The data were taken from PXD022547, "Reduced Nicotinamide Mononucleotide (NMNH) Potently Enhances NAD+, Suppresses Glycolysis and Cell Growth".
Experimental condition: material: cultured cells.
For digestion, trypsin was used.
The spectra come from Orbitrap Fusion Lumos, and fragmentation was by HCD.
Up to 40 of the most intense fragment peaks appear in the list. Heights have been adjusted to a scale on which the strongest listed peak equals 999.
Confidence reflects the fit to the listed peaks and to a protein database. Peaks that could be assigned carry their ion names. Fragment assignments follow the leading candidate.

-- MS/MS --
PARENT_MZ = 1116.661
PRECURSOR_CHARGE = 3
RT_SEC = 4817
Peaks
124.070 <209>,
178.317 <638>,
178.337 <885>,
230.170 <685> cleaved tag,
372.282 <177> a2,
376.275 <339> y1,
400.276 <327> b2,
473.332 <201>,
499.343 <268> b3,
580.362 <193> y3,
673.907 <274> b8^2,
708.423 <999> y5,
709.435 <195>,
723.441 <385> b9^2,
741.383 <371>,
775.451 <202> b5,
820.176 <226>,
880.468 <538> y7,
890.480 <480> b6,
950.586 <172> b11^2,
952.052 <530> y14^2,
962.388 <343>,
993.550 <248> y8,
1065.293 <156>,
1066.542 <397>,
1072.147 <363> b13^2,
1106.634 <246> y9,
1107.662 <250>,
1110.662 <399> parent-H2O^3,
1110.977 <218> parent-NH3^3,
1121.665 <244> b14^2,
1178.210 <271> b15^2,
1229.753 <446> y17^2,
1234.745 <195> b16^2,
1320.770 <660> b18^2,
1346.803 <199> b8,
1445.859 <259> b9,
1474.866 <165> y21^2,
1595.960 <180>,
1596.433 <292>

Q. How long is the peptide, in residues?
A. 23 residues in total.

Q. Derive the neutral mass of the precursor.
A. The expression (m/z − 1.00728) × 3 evaluates to 3346.961 Da.

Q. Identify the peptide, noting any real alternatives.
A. [+229.1629]-GIVFEDVK[+229.1629]VPK[+229.1629]ENVLIGDGAGFK[+229.1629]
Confidence in the match: secure, 99%

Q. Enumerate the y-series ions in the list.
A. y1, y3, y5, y7, y8, y9, y14, y17 and y21.

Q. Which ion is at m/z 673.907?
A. m/z 673.907, ion b8^2, the first 8 residues (GIVFEDVK), charge 2+.

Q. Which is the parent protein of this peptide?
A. Medium-chain specific acyl-CoA dehydrogenase, mitochondrial (ACADM, P11310), residues 249 to 271.

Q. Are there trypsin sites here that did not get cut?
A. 2 found, after K8 and K11.